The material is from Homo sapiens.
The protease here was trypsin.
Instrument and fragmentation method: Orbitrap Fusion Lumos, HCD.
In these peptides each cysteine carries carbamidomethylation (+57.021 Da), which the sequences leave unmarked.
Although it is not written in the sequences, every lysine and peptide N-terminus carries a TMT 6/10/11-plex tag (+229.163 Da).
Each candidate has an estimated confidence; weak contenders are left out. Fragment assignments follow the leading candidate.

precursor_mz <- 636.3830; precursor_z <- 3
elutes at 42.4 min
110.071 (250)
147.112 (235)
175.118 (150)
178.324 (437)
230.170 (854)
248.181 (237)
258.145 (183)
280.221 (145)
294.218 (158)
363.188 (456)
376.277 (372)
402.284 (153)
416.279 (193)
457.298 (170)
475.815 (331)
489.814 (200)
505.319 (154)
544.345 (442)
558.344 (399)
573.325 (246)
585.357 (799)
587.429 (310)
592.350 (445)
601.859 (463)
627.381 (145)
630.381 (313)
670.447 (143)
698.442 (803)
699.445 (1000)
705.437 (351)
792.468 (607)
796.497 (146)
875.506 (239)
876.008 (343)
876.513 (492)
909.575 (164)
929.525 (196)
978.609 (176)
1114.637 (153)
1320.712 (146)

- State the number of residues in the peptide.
  Peptide length = 10 residues.

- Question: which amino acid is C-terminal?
  That is lysine (K).

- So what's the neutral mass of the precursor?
  1906.127 Da [(m/z − 1.00728) × 3].

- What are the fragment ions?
  376.28 y1; 505.32 y2; 592.35 y3; 705.44 y4; 792.47 y5; 929.53 y6; 1320.71 y9; 587.43 b1; 294.22 b1++; 416.28 b3++; 489.81 b4++; 558.34 b5++; 601.86 b6++; 630.38 precursor-H2O+++; 110.07 Imm-H; 230.17 cleaved tag

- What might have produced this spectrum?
  KPFFHSLSEK
Conf.: 0.99
Not ruled out: none found